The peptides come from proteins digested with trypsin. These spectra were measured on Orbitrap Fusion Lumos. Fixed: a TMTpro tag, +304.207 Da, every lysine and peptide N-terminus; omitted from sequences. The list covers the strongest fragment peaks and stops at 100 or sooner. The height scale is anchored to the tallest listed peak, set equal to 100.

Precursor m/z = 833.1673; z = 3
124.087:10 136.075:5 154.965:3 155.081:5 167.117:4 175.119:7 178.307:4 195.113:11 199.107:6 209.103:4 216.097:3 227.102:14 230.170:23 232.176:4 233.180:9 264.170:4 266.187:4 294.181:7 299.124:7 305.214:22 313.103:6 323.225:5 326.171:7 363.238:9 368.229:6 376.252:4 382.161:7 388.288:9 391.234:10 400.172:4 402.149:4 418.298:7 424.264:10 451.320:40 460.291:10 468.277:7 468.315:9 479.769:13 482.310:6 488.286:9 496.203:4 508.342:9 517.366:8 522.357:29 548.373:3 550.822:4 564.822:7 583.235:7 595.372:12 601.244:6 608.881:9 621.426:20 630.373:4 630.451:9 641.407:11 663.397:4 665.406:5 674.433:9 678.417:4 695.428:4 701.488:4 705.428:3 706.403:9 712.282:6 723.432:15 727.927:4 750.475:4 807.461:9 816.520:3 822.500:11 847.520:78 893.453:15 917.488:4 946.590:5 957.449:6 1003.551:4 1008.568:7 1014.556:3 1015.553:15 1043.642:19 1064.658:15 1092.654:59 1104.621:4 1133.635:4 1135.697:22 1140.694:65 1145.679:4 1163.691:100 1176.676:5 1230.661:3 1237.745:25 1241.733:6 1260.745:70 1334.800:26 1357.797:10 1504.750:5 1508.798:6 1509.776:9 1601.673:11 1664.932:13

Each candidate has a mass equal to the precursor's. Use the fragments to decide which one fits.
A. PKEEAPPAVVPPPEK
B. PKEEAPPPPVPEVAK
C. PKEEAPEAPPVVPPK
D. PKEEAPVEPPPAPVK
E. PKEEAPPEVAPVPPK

Best fit: B
Looking at matched b and y ions, we get 9 for A, 16 for B, 8 for C, 7 for D and 10 for E.

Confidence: confident, 99%
Explained peaks:
m/z 167.12: int. PP-CO
m/z 195.11: int. PP
m/z 199.11: int. PE-CO
m/z 227.10: int. PE
m/z 294.18: int. PPV
m/z 305.21: whole tag
m/z 326.17: int. VPE
m/z 391.23: int. PPPV
m/z 424.26: y5++
m/z 451.32: y1+
m/z 482.31: b3++
m/z 488.29: int. PPPPV
m/z 522.36: y2+
m/z 621.43: y3+
m/z 727.93: b8++
m/z 847.52: y5+
m/z 946.59: y6+
m/z 1043.64: y7+
m/z 1064.66: a4+
m/z 1092.65: b4+
m/z 1135.70: a5+
m/z 1140.69: y8+
m/z 1145.68: b5-H2O+
m/z 1163.69: b5+
m/z 1237.75: y9+
m/z 1260.75: b6+
m/z 1334.80: y10+
m/z 1357.80: b7+